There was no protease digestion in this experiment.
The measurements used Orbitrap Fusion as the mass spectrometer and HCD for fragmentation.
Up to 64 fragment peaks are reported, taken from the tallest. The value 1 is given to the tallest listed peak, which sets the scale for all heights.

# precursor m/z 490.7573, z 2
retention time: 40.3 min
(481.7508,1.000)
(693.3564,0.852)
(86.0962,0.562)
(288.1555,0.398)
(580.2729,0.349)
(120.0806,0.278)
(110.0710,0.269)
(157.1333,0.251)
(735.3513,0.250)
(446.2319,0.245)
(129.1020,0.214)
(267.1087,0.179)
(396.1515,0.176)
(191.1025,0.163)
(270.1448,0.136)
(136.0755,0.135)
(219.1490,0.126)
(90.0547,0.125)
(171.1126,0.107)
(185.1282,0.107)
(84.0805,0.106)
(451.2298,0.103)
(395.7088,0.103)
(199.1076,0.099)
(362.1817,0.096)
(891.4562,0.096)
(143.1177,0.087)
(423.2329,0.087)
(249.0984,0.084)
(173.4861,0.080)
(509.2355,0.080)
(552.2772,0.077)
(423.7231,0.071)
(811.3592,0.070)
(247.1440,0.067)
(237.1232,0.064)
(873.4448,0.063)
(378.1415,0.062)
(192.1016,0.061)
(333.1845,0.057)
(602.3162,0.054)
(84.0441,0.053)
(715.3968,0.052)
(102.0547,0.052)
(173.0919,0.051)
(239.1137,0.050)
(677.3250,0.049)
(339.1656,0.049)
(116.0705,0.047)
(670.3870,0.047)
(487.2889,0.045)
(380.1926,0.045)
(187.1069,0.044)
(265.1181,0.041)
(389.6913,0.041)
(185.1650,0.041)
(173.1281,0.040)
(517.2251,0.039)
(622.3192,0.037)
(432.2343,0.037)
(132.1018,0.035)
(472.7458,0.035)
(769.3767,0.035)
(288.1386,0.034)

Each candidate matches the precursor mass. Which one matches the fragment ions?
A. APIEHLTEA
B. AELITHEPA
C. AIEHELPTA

Candidate C.

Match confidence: very strong, 99%
Labelled peaks:
* 84.0441 = immonium E-H2O
* 86.0962 = immonium L/I
* 90.0547 = y1
* 102.0547 = immonium E
* 110.0710 = immonium H
* 157.1333 = a2
* 171.1126 = internal-PT-CO
* 173.0919 = y2-H2O
* 185.1282 = b2
* 191.1025 = y2
* 199.1076 = internal-PT
* 239.1137 = internal-EH-CO
* 249.0984 = internal-EH-H2O
* 267.1087 = internal-EH
* 270.1448 = y3-H2O
* 288.1555 = y3
* 362.1817 = internal-IEH-H2O
* 378.1415 = internal-EHE-H2O
* 380.1926 = internal-IEH
* 389.6913 = y7-H2O²⁺
* 395.7088 = b7²⁺
* 396.1515 = internal-EHE
* 423.2329 = a4
* 446.2319 = b8²⁺
* 451.2298 = b4
* 481.7508 = precursor-H2O²⁺
* 509.2355 = internal-IEHE
* 552.2772 = a5
* 580.2729 = b5
* 693.3564 = b6
* 873.4448 = b8-H2O
* 891.4562 = b8